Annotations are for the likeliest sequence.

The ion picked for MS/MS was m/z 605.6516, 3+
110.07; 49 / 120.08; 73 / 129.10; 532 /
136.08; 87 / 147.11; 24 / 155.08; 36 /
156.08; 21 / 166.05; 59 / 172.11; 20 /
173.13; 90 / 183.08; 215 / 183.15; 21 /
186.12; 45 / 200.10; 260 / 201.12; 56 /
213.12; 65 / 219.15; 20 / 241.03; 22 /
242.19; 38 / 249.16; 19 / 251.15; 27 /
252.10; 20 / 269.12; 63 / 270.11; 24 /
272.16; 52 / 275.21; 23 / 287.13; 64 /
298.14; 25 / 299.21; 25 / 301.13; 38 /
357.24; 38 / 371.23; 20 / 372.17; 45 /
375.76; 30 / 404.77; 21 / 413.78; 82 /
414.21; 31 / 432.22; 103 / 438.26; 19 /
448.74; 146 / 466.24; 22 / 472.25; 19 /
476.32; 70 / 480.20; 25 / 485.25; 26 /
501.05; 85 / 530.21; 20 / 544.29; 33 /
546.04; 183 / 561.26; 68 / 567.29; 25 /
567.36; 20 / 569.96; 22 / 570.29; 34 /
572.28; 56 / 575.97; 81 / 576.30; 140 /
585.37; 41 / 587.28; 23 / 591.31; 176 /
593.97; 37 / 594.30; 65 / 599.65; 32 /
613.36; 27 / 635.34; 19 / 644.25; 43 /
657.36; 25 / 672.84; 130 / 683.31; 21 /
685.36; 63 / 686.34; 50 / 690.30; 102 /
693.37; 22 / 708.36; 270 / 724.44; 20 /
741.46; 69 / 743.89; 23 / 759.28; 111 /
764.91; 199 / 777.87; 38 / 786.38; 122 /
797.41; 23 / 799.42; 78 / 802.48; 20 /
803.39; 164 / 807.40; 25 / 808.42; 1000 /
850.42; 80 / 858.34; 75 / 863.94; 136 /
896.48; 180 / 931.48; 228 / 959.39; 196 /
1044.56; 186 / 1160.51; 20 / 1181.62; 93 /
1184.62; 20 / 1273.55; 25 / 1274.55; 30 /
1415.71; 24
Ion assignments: 432.22 y3 +QRE, 561.26 y4 +E, 690.30 y5 +E, 803.39 y6 +I, 931.48 y7 +K, 466.24 y7 2+, 1044.56 y8 +L, 1181.62 y9 +H, 591.31 y9 2+, 672.84 y10 2+ +Y, 1415.71 y11 +A, 708.36 y11 2+, 764.91 y12 2+ +I, 808.42 y13 2+ +S, 200.10 b2 +AQ, 287.13 b3 +S, 414.21 y3-H2O, 799.42 y13-H2O 2+, 863.94 y14-NH3 2+, 183.08 b2-NH3, 269.12 b3-H2O, 270.11 b3-NH3, 172.11 a2, 599.65 precursor-H2O 3+, 173.13 internal SI-CO, 201.12 internal SI, 242.19 internal LK, 251.15 internal HL, 272.16 internal SIA, 301.13 internal YH, 372.17 internal AYH, 485.25 internal IAYH, 110.07 immonium H, 136.08 immonium Y
Interpretation: AQSIAYHLKIEEQRE
Reliability: almost certain, 99%
Next best: none in contention
Modifications: none; Chemical formula: C79H127N23O26; Mass error: +0.4 ppm; Intensity explained: 53%; Bond coverage: 11 of 14; Species: Homo sapiens; Precursor neutral mass: 1813.933 Da; Order not shown by the fragments: A1-Q2, Q13-E15

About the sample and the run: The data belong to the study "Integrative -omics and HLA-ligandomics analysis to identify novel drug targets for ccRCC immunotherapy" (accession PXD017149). Derived from Homo sapiens. These peptides were analyzed without prior protease digestion. The mass spectrometer used was LTQ Orbitrap, with HCD as the fragmentation method.